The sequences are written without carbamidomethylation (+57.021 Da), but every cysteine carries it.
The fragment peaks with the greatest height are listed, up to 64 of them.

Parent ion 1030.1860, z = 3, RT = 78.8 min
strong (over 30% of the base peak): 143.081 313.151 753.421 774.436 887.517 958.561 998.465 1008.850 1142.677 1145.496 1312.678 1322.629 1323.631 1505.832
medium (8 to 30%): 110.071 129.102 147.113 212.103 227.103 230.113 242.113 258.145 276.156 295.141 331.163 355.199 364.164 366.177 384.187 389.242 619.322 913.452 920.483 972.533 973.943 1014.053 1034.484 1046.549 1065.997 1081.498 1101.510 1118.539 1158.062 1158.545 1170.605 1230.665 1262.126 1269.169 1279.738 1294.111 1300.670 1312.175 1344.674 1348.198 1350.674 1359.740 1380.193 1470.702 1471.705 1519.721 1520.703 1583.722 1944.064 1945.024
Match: AASTASGSVEHM[Oxidation]PQNVPEHLAALGTNLLEK [confident]
Modifications: oxidation on M12
Elemental formula: C131H214N38O46S
Theoretical neutral mass: 3087.5295 Da
Error: +2.2 ppm
Source protein: Uncharacterized protein (TGME49_308860, A0A125YYN9)
Location: 582-611
Neutral mass: 3087.536 Da
Stretches of unproven order: A5-S6, G7-H11, P13-V16, P17-E18, L20-A21, G24-N26
Fragment ions: y14 at 1505.832; y7 at 774.436; y11 at 1142.677; y9 at 958.561; y14++ at 753.421; parent-CH4SO+++ at 1008.850; b12 at 1145.496; b11 at 998.465; b2 at 143.081; y8 at 887.517; b4-H2O at 313.151; y2 at 276.156; b29++ at 1471.705; y18++ at 972.533; y1-H2O at 129.102; b26++ at 1294.111; immonium H at 110.071; b16 at 1583.722; y3 at 389.242; y2-H2O at 258.145; b12-CH4SO at 1081.498; b19++ at 973.943; internal PEH at 364.164; b16-CH4SO at 1519.721; y1 at 147.113; b23++ at 1158.062; b5-H2O at 384.187; internal VEH at 366.177; internal PEHLAA at 619.322; b3 at 230.113; y18 at 1944.064; internal PE at 227.103; y21-NH3++ at 1170.605; y12 at 1279.738; y24++ at 1300.670; b4 at 331.163; b27++ at 1350.674; b3-H2O at 212.103; b22++ at 1101.510; b21++ at 1065.997

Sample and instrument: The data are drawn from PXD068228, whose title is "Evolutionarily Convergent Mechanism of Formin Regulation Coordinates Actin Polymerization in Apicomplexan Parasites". The analysed material came from Toxoplasma gondii ME49. The sample: strain: ME49; extract: in-gel tryptic digest. Digestion was done with trypsin. The mass spectrometer used for acquisition was Orbitrap Eclipse.